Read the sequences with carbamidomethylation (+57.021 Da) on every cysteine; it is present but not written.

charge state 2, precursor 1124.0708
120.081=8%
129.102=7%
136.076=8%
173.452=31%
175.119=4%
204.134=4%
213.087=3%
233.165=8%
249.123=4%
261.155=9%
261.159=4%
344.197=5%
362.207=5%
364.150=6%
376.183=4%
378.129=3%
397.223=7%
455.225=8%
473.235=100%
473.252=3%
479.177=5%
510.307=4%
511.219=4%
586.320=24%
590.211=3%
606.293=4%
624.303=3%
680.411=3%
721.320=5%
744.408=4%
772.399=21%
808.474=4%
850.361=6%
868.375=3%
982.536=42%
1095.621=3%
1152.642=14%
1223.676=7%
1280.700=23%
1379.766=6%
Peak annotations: 204.134 is y2 +GK | 261.155 is y3 +G | 376.183 is y4 +N[Deamidated] | 473.235 is y5 +P | 586.320 is y6 +L | 772.399 is y7 +W | 982.536 is y9 +PI | 1095.621 is y10 +L | 1152.642 is y11 +G | 1223.676 is y12 +A | 1280.700 is y13 +G | 1379.766 is y14 +V | 261.159 is b2 +LF | 362.207 is b3 +T | 624.303 is b5 +FD | 868.375 is b7 +DE | 129.102 is y1-H2O | 344.197 is b3-H2O | 606.293 is b5-H2O | 721.320 is b6-H2O | 850.361 is b7-H2O | 233.165 is a2 | 213.087 is internal PN[Deamidated] | 249.123 is internal FT | 364.150 is internal TFD | 378.129 is internal FDD | 397.223 is internal PIW | 479.177 is internal TFDD | 510.307 is internal LPIW | 511.219 is internal FTFD | 120.081 is immonium F
Leading candidate: LFTFDDEVGAGLPIWLPN[Deamidated]GGK - 99%
Modified residues: deamidation on N18
Molecular formula: C106H155N23O31
Monoisotopic mass: 2246.1259 Da
Explained intensity: 84%
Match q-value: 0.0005
Protein's organism: Sulfurospirillum multivorans
Measured neutral mass: 2246.127 Da
Stretches of unproven order: L1-F2, F4-D5, D6-E7, P13-I14, G20-K21

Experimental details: The study's record names Sulfurospirillum multivorans and Sulfurospirillum cavolei NBRC 109482. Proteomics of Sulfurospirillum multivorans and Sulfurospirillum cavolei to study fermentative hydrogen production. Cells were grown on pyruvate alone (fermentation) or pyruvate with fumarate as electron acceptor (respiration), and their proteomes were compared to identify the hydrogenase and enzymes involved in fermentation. Conditions of this sample: material: cells; extract: crude extract, short SDS gel cleanup. The digestion used trypsin. Fragmentation was carried out by HCD, with Orbitrap Fusion as the instrument.